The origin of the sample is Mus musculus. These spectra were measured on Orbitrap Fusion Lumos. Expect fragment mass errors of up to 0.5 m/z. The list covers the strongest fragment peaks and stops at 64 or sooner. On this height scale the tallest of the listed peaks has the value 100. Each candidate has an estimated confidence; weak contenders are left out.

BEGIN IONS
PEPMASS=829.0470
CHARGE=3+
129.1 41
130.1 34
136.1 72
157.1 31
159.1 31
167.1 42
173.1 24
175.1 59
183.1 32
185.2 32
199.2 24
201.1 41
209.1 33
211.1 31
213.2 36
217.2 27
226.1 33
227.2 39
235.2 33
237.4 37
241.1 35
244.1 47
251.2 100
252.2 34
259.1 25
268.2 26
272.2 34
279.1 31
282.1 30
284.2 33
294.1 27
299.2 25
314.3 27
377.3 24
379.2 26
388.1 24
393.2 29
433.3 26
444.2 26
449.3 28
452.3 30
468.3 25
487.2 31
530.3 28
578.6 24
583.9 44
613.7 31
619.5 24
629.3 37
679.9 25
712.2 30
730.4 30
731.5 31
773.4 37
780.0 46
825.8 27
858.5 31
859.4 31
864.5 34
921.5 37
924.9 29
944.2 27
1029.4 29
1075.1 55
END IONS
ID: no confident match
Neutral mass: 2484.119 Da